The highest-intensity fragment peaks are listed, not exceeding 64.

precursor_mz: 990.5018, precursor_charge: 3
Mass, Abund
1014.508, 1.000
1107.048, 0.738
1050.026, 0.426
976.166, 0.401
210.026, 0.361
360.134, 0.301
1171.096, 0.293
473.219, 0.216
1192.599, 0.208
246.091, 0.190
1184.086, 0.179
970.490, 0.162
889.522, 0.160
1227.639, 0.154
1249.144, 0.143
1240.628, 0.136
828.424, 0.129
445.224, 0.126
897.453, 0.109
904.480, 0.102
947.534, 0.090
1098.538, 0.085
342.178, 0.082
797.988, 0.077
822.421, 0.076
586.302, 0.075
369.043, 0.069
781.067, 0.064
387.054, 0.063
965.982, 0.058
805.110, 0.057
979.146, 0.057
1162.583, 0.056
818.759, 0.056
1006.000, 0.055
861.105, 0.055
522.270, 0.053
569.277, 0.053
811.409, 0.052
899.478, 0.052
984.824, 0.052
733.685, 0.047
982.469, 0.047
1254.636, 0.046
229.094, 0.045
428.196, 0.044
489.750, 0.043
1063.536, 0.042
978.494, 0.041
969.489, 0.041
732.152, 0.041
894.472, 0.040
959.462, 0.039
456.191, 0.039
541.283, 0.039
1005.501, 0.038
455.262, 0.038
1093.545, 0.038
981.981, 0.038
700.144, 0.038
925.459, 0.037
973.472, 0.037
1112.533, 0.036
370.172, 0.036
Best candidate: MNNLLK[Carbamyl]NAPHTATAVAATEWNRPYSR
Conf.: toss-up
Measured neutral mass: 2968.484 Da
Interpreted peaks: {"NN internal": 229.094, "b2": 246.091, "NNL internal": 342.178, "b3": 360.134, "a4": 445.224, "NNLL internal": 455.262, "b4-NH3": 456.191, "b4": 473.219, "y7++": 489.750, "y4": 522.270, "b5-NH3": 569.277, "b5": 586.302, "y14++": 811.409, "y16++": 897.453, "b8-NH3": 925.459, "y17++": 965.982, "y7": 978.494, "precursor-NH3+++": 984.824, "y18-H2O++": 1005.501, "y18-NH3++": 1006.000, "y18++": 1014.508, "y19++": 1050.026, "y20-NH3++": 1098.538, "y20++": 1107.048, "y21-NH3++": 1184.086, "y21++": 1192.599, "y22-NH3++": 1240.628, "y22++": 1249.144}

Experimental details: The sample analysed here came from Candidatus Nitrospira inopinata. The protein sample was treated with trypsin for digestion. Peptides were fragmented with HCD and the spectra were recorded on Q Exactive HF.